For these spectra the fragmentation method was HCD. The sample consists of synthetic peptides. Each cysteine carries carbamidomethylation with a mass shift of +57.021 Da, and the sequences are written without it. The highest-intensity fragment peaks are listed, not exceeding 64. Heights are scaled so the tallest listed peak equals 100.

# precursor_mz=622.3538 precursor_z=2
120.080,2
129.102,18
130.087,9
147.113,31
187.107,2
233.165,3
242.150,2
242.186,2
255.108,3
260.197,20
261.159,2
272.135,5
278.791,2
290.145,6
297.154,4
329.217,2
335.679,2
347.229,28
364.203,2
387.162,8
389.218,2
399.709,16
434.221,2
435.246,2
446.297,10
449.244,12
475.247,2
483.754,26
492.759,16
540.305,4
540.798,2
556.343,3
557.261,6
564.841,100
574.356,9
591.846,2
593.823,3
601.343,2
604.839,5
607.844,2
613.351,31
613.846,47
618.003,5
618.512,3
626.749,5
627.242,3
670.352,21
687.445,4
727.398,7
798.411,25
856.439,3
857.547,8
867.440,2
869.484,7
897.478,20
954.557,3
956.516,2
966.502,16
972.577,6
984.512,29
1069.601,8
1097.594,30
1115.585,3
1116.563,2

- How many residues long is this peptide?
  Residues: 11.

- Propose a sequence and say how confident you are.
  {"DRDGLIQVSIK": "99%"}

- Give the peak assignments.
  y1 +K at 147.113, y2 +I at 260.197, y3 +S at 347.229, y4 +V at 446.297, y5 +Q at 574.356, y6 +I at 687.445, y8 +GL at 857.547, y9 +D at 972.577, y10++ +R at 564.841, b2 +DR at 272.135, b3 +D at 387.162, b6 +GLI at 670.352, b6++ at 335.679, b7 +Q at 798.411, b7++ at 399.709, b8 +V at 897.478, b8++ at 449.244, b9 +S at 984.512, b9++ at 492.759, b10 +I at 1097.594, y1-H2O at 129.102, y1-NH3 at 130.087, y2-H2O at 242.186, y3-H2O at 329.217, y5-H2O at 556.343, y9-H2O at 954.557, b2-NH3 at 255.108, b9-H2O at 966.502, b9-H2O++ at 483.754, a8 at 869.484, a9 at 956.516, a10 at 1069.601, prec-H2O++ at 613.351, prec-NH3++ at 613.846, int VS at 187.107, int IQ at 242.150

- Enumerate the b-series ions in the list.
  b2, b3, b6, b7, b8, b9 and b10.